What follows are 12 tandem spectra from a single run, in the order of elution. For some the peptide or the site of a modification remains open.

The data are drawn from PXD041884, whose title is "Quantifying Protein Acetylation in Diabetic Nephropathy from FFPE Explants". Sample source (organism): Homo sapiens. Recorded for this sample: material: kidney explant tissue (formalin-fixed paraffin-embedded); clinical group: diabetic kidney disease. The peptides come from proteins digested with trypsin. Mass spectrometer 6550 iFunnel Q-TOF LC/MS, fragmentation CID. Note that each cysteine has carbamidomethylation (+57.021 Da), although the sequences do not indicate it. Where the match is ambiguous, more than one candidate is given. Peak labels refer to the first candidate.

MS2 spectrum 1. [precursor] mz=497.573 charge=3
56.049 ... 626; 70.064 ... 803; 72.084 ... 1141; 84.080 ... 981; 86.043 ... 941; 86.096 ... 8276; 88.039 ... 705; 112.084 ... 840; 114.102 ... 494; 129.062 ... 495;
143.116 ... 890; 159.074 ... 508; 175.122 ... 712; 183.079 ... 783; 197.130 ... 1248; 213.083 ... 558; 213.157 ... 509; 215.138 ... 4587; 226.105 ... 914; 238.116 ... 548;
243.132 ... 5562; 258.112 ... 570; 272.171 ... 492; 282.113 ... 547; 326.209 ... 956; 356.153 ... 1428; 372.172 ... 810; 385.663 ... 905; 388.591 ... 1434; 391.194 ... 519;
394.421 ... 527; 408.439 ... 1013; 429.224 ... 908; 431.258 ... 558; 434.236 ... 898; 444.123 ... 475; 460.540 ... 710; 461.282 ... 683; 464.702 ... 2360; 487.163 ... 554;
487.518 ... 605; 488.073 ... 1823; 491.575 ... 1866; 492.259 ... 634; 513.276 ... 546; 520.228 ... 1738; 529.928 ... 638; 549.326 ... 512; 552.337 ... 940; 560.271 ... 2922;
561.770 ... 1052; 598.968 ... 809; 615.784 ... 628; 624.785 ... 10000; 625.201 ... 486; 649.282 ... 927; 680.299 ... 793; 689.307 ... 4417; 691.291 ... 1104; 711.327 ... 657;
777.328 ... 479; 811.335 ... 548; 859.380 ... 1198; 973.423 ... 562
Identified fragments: 86.096 is Imm-L/I, 88.039 is Imm-D, 175.122 is y1, 215.138 is a2, 243.132 is b2, 372.172 is b3, 391.194 is y3, 491.575 is precursor-H2O(3+), 520.228 is y4, 560.271 is y10(2+), 615.784 is y11-H2O(2+), 624.785 is y11(2+), 680.299 is y12-H2O(2+), 689.307 is y12(2+), 777.328 is y7
Rank 1: LEEAEK(+14.02)AADESER
Confidence: 0.65
Also possible: LEEAE(+14.02)KAADESER (confidence 0.15); LEEAEKAAD(+14.02)ESER (confidence 0.10)
Too few site-determining ions to place the modification firmly.

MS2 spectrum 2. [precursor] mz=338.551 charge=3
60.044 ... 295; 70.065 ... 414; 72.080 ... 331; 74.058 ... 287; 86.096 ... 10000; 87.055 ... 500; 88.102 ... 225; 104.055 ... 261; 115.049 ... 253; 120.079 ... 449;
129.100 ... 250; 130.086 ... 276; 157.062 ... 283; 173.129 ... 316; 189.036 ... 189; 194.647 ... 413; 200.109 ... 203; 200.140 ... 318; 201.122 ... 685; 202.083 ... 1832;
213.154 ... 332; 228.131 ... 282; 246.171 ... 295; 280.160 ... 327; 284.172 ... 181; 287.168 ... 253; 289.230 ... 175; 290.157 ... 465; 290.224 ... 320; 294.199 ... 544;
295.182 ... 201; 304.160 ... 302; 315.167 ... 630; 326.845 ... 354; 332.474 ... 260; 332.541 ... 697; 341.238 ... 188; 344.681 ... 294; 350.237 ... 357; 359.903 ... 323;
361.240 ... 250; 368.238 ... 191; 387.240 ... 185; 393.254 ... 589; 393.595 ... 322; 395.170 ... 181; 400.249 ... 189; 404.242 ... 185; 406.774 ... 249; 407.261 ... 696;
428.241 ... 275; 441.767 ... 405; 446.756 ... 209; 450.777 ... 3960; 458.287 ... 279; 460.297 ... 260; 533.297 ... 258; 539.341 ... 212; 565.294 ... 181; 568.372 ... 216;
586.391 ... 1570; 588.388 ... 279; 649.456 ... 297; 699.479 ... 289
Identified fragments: 60.044 is Imm-S, 70.065 is Imm-P, 72.080 is Imm-V, 86.096 is Imm-L/I, 87.055 is Imm-N, 129.100 is y1-H2O, 130.086 is y1-NH3, 173.129 is a2, 194.647 is y3(2+), 201.122 is b2, 202.083 is internal SN, 287.168 is a3, 315.167 is b3, 332.541 is precursor-H2O(3+), 341.238 is y6-H2O(2+), 350.237 is y6(2+), 407.261 is y7(2+), 441.767 is y8-H2O(2+), 450.777 is y8(2+), 568.372 is y5-H2O, 586.391 is y5, 699.479 is y6
Rank 1: ISNLPTVK(+14.02)K
Confidence: 0.85
Also possible: anything else (confidence 0.15)
PTMs: methylation on K8

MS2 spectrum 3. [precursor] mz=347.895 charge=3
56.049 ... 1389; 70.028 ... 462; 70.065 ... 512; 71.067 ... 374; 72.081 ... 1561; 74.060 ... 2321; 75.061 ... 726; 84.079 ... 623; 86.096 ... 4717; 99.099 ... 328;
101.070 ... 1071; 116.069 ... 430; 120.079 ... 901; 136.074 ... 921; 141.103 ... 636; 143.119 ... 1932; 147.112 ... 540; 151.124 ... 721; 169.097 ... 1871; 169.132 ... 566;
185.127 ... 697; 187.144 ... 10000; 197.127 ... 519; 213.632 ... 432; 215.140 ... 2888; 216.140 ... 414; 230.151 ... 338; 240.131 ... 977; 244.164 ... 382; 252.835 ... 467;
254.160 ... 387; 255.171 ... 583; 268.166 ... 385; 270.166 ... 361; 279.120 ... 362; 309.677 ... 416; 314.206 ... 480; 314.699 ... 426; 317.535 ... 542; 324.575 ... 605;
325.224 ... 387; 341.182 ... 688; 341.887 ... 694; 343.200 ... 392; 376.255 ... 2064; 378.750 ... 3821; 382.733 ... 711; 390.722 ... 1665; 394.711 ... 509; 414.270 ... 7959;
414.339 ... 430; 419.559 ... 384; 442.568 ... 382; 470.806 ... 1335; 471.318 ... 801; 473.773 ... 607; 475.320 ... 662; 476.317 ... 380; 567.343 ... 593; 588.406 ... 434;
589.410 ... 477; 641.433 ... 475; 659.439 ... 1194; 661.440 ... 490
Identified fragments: 70.065 is Imm-P, 72.081 is Imm-V, 74.060 is y1(2+), 84.079 is Imm-K-NH3, 86.096 is Imm-L/I, 147.112 is y1, 169.097 is internal AP, 185.127 is internal IA, 187.144 is a2, 197.127 is b2-H2O, 215.140 is b2, 230.151 is internal SK(+14.02), 240.131 is internal APA, 252.835 is y7(3+), 268.166 is b3-H2O, 314.206 is y9(3+), 341.887 is precursor-H2O(3+), 376.255 is y3, 378.750 is y7(2+), 414.270 is y8(2+), 470.806 is y9(2+), 475.320 is y4, 567.343 is b6, 588.406 is y5, 641.433 is y6-H2O, 659.439 is y6
Rank 1: TIAPALVSK(+14.02)K
Confidence: 0.80
Also possible: TIAPALVSKK(+14.02) (confidence 0.05)
Too few site-determining ions to place the modification firmly.
Protein match: Alpha-enolase (ENO1, P06733)

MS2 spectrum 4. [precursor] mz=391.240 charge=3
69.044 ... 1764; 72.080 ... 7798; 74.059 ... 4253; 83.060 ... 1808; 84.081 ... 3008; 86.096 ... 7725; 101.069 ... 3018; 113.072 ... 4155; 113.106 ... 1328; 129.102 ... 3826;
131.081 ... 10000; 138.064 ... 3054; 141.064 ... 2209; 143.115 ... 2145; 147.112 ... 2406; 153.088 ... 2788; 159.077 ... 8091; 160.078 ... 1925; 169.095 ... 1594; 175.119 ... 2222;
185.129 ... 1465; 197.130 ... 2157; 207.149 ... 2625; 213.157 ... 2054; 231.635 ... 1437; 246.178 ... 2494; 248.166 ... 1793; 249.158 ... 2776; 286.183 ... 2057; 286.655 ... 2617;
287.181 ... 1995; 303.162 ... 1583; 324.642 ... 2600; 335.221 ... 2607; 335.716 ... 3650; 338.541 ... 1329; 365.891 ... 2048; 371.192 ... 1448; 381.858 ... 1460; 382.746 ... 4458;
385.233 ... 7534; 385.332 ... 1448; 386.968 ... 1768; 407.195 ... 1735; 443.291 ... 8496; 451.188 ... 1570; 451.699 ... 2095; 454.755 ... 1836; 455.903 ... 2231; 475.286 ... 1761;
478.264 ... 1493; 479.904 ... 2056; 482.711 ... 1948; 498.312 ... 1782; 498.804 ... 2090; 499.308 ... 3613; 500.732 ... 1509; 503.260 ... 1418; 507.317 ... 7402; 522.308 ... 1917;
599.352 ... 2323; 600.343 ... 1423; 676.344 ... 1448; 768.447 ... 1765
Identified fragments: 72.080 is Imm-V, 74.059 is y1(2+), 84.081 is Imm-K-NH3, 86.096 is Imm-L/I, 101.069 is Imm-Q, 129.102 is y1-H2O, 131.081 is a2, 141.064 is b2-H2O, 147.112 is y1, 159.077 is b2, 213.157 is internal IV, 246.178 is y2, 287.181 is y5(2+), 385.233 is precursor-H2O(3+), 443.291 is y8(2+), 454.755 is b9-H2O(2+), 498.312 is y9-H2O(2+), 498.804 is y9-NH3(2+), 507.317 is y9(2+), 599.352 is b6
Rank 1: GTQGK(+14.02)IVDLVK
Confidence: 0.75
Also possible: GTQGKIVD(+14.02)LVK (confidence 0.10); anything else (confidence 0.15)
Too few site-determining ions to place the modification firmly.

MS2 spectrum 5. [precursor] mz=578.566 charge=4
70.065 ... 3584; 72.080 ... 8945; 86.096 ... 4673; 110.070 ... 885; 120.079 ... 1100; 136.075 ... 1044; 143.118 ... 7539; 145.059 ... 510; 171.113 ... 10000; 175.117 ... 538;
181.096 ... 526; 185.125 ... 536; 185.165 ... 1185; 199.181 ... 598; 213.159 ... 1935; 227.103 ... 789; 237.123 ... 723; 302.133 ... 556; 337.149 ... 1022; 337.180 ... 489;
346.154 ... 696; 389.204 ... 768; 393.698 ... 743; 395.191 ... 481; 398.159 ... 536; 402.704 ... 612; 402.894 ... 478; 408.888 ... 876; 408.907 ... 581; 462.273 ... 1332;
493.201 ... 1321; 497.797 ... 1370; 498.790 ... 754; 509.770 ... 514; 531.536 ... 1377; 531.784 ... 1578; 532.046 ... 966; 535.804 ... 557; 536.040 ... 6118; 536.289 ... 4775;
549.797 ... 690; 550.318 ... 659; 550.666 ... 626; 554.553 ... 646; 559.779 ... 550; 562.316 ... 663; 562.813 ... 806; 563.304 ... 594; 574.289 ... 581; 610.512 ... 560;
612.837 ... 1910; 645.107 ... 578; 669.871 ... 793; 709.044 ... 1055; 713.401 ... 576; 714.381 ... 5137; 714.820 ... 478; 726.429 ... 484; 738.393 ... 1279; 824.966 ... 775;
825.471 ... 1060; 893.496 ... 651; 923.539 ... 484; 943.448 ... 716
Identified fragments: 70.065 is Imm-P, 72.080 is Imm-V, 86.096 is Imm-L/I, 110.070 is Imm-H, 143.118 is a2, 171.113 is b2, 175.117 is y1, 227.103 is internal PE, 302.133 is internal TEA, 408.888 is y11(3+), 462.273 is y8(2+), 493.201 is internal PEEH, 497.797 is y9(2+), 536.040 is y19(4+), 536.289 is y19(4+) isotope, 550.318 is y15(3+), 562.316 is y10(2+), 562.813 is y10(2+) isotope, 612.837 is y11(2+), 713.401 is y6, 714.381 is y19(3+), 824.966 is y15(2+), 825.471 is y15(2+) isotope, 893.496 is y16(2+), 923.539 is y8
Rank 1: VAPEEHPTLLTEAPLNPK(+14.02)ANR
Confidence: 0.35
Also possible: anything else (confidence 0.65)

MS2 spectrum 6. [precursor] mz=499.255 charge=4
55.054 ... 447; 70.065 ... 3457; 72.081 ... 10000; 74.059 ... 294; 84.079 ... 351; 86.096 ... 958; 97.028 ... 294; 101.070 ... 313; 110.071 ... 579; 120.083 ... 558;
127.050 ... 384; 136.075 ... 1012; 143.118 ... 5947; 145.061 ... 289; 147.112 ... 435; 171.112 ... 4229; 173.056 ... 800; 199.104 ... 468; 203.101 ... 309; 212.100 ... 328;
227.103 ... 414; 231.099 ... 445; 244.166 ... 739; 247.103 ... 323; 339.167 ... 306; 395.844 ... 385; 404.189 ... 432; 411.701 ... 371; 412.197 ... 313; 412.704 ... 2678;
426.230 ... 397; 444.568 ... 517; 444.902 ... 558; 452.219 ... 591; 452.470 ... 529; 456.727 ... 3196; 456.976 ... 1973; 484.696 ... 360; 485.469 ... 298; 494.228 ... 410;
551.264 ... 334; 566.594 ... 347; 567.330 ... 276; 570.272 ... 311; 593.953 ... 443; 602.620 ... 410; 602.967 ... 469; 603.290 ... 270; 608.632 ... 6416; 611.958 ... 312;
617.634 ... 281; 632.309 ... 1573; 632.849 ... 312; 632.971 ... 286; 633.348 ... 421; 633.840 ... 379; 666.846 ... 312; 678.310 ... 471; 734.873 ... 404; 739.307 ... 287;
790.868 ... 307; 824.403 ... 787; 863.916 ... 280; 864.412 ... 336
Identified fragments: no assignments
Rank 1: no reliable match

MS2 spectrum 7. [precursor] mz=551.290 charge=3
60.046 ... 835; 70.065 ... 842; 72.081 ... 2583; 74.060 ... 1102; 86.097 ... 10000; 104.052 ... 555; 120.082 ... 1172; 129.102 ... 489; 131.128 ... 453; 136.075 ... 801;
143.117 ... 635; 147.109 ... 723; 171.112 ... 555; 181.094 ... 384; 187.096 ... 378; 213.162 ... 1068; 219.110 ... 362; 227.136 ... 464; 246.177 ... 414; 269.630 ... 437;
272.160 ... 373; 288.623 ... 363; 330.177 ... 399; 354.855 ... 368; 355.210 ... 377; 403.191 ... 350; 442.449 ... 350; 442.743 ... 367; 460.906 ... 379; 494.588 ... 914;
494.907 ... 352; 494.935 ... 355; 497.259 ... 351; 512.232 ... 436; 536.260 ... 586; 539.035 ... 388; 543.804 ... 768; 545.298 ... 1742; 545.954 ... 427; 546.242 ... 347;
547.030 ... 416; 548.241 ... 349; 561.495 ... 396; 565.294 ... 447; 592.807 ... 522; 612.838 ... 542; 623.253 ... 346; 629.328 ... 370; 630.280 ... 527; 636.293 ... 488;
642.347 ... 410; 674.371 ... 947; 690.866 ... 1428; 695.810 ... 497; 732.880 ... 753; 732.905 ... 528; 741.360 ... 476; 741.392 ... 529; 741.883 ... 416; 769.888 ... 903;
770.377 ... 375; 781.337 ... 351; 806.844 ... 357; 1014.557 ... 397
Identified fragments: 70.065 is Imm-P, 72.081 is Imm-V, 74.060 is y1(2+), 86.097 is Imm-L/I, 120.082 is Imm-F, 129.102 is y1-H2O, 143.117 is a2, 171.112 is b2, 213.162 is internal VL, 246.177 is y2, 272.160 is b3, 536.260 is y10(2+), 545.298 is precursor-H2O(3+), 565.294 is y5, 592.807 is y11(2+), 642.347 is y12(2+), 690.866 is y13(2+), 732.880 is y14-NH3(2+), 741.392 is y14(2+), 769.888 is y15(2+)
Rank 1: LGTPVLQALGDGDFVK + a sodium ion in place of a proton (+21.982 Da) (site open)
Confidence: 0.90
Protein match: Phosphoenolpyruvate carboxykinase [GTP], mitochondrial (PCK2, Q16822)

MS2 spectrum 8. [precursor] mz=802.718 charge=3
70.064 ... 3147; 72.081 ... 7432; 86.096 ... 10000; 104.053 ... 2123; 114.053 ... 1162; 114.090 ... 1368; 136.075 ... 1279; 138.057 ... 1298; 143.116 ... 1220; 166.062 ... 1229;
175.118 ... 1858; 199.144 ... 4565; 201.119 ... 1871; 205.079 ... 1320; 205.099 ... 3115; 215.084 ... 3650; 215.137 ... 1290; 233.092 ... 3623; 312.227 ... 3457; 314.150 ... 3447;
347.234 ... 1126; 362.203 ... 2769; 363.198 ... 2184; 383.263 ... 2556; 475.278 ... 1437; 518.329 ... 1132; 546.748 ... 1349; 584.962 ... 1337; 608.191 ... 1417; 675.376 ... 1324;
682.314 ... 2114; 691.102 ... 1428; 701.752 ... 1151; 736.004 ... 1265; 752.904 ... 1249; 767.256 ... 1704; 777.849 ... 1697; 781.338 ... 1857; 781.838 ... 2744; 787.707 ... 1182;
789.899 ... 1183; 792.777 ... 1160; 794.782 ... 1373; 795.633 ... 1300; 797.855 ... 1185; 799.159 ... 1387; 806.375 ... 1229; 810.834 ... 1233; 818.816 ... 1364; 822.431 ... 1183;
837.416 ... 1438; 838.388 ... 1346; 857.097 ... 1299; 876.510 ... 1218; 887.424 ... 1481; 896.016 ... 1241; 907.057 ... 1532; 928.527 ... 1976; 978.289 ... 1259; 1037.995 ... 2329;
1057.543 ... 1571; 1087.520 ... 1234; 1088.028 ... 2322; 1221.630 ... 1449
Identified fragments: 72.081 is Imm-V, 86.096 is Imm-L/I, 104.053 is Imm-M, 175.118 is y1, 205.099 is a2, 215.084 is b2-H2O, 233.092 is b2, 314.150 is b3-H2O, 363.198 is y3, 383.263 is internal LVLG, 682.314 is y6, 781.338 is y15(2+), 781.838 is y15(2+) isotope, 887.424 is y17(2+), 1037.995 is y20(2+), 1087.520 is y21(2+), 1088.028 is y21(2+) isotope
Rank 1: MTVSTLVLGEGATEAEISMTSTR + a sodium ion in place of a proton (+21.982 Da) (site open)
Confidence: 0.35
Also possible: anything else (confidence 0.65)

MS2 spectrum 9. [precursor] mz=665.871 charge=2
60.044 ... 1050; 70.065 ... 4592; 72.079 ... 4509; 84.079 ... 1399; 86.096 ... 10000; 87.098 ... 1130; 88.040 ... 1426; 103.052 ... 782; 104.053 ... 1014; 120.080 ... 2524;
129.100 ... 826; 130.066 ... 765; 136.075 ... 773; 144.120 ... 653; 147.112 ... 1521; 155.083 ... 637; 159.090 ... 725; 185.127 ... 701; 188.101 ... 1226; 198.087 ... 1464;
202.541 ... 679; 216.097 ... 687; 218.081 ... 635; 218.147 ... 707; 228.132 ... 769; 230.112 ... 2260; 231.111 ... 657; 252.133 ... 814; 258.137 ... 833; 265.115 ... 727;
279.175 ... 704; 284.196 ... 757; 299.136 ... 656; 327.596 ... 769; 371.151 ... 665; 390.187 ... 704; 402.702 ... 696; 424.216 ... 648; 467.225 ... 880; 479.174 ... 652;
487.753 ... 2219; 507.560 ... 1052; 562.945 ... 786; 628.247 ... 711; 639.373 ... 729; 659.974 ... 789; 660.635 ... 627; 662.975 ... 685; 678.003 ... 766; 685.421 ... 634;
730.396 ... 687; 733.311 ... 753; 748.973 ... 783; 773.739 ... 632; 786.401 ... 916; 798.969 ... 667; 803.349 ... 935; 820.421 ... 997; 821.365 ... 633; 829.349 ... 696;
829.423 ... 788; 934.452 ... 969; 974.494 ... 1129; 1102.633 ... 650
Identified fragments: 70.065 is Imm-P, 72.079 is Imm-V, 86.096 is Imm-L/I, 87.098 is Imm-L/I isotope, 230.112 is y2, 284.196 is b3, 821.365 is y7, 934.452 is y8
Rank 1: VALILQNVDLPN plus a sodium ion in place of a proton (+21.982 Da), site not determined
Confidence: 0.25
Also possible: SGLERKPESLSK (confidence 0.10); anything else (confidence 0.65)
Different peptides fit this precursor.

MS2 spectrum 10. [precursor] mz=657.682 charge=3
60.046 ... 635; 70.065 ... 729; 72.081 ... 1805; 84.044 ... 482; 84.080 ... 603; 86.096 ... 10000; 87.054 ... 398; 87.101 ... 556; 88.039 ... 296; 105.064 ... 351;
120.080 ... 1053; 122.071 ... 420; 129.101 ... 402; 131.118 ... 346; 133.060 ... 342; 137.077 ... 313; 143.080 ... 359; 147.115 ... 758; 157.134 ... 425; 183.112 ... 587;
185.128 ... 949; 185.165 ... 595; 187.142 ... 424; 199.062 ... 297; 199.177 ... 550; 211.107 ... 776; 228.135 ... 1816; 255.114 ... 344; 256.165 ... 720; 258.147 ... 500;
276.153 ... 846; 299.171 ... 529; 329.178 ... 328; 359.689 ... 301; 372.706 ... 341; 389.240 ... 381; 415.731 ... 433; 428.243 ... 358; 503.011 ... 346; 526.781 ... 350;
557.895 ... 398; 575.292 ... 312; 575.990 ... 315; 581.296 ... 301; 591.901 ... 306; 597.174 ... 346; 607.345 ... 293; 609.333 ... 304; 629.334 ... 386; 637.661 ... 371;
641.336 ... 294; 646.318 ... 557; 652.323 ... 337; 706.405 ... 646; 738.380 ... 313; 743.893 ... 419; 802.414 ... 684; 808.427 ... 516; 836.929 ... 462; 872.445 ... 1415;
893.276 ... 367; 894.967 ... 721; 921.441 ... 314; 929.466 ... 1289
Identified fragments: 72.081 is Imm-V, 84.044 is Imm-E-H2O, 84.080 is Imm-K-NH3, 86.096 is Imm-L/I, 87.054 is Imm-N, 120.080 is Imm-F, 129.101 is y1-H2O, 147.115 is y1, 157.134 is internal AL-CO, 185.128 is internal AL, 211.107 is b2-NH3, 228.135 is b2, 258.147 is y2-H2O, 276.153 is y2, 299.171 is b3, 389.240 is y3, 581.296 is b6-NH3, 607.345 is y5, 706.405 is y6, 743.893 is y14(2+), 808.427 is y15(2+), 836.929 is y16(2+), 872.445 is y17(2+), 929.466 is y18(2+)
Rank 1: LNAGEIVIGDGGFVFALEK, carrying a sodium ion in place of a proton (+21.982 Da) at an undetermined site
Confidence: 0.90
Protein match: Betaine--homocysteine S-methyltransferase 1 (BHMT, Q93088)

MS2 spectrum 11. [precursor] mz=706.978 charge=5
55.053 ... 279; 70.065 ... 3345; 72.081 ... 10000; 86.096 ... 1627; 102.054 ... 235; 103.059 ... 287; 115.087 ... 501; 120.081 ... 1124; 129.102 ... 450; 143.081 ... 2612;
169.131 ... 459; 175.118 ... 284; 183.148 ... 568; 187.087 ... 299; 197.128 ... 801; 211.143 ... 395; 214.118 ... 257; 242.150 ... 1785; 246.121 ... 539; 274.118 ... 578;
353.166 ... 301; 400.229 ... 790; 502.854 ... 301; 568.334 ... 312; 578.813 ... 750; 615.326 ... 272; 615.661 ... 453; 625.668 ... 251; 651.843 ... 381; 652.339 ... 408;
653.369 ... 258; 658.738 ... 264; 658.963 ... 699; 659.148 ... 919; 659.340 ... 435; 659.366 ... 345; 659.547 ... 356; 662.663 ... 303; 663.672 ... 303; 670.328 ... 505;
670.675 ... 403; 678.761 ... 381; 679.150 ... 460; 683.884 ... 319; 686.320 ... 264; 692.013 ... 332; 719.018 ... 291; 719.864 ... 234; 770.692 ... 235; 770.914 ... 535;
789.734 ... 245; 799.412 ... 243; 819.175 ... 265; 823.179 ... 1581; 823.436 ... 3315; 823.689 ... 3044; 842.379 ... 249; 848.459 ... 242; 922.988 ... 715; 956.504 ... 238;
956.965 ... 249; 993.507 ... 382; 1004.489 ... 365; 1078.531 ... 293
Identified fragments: 70.065 is Imm-P, 72.081 is Imm-V, 86.096 is Imm-L/I, 102.054 is Imm-E, 115.087 is a2, 120.081 is Imm-F, 143.081 is b2, 175.118 is y1, 183.148 is internal PI-CO, 197.128 is internal VP, 211.143 is internal PI, 214.118 is internal VN, 242.150 is b3, 246.121 is internal SW-CO, 274.118 is internal SW, 400.229 is y4, 651.843 is y13(2+), 719.018 is y20(3+), 1004.489 is y19(2+)
Rank 1: AAVPIVNLKDELLFPSWEALFSGSEGPLKPGAR and a sodium ion in place of a proton (+21.982 Da), position not fixed by the fragments
Confidence: 0.35
Also possible: anything else (confidence 0.65)

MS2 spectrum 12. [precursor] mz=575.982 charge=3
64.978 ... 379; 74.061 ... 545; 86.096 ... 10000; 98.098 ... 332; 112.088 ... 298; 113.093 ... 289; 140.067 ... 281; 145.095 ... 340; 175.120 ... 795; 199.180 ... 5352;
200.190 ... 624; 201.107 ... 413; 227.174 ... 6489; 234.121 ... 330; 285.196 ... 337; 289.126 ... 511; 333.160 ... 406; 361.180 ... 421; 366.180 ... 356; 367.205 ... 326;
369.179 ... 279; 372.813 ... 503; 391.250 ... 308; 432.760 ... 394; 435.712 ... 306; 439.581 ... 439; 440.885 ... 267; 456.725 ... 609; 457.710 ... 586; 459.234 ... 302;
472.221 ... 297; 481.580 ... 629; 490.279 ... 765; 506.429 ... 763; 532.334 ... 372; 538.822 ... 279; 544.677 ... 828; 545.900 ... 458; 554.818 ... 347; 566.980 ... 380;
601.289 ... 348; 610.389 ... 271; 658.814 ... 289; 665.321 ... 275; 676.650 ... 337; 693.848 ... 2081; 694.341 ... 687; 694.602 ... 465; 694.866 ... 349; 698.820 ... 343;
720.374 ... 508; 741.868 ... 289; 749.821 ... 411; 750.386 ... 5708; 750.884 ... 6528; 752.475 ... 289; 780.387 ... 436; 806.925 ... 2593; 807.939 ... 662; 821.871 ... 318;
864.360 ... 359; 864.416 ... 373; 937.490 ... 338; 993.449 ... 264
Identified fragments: no assignments
Rank 1: no peptide assigned